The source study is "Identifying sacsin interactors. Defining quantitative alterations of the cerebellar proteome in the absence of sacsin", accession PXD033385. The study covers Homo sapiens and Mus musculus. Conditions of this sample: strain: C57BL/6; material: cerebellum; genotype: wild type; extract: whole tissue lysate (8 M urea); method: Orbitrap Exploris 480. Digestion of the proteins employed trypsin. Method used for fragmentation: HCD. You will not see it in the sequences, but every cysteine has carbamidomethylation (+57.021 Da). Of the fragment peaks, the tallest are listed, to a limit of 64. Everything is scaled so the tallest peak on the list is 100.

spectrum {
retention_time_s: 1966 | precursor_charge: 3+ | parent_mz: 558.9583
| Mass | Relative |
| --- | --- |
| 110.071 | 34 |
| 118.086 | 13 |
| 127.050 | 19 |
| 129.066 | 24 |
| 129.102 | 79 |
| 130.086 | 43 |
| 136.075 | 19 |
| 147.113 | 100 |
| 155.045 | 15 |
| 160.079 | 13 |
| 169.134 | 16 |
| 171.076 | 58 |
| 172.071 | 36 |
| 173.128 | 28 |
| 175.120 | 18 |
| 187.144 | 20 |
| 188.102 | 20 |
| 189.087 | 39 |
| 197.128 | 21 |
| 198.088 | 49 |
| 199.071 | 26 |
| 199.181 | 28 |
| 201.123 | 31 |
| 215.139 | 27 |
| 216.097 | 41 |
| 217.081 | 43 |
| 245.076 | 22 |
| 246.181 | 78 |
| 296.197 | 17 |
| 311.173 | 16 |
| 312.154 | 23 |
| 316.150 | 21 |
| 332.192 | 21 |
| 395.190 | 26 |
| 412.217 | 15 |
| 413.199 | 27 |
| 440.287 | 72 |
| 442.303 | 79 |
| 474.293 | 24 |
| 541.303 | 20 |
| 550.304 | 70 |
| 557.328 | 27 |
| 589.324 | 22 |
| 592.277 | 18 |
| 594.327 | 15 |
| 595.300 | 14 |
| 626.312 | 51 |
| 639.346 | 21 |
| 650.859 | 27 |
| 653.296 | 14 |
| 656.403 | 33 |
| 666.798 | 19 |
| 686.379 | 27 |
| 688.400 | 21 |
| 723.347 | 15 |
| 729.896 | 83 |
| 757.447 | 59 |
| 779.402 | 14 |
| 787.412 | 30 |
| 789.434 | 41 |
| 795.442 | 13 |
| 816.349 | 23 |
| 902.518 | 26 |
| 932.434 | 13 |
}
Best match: TDSAINRINVCVGQK - 0.99
Modified residues: only the fixed ones
Elemental formula: C68H119N23O24S
Monoisotopic mass: 1673.8519 Da
Mass error: +0.7 ppm
Share of listed intensity explained: 26%
Cleavages seen: 6 of 14
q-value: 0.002
Measured neutral mass: 1673.853 Da
Labelled peaks: y1-H2O 129.102, y1-NH3 130.086, y1 147.113, a2 189.087, b2-H2O 199.071, b2 217.081, y3 332.192, y11^2+ 650.859, y12^2+ 686.379, y13^2+ 729.896, y14^2+ 787.412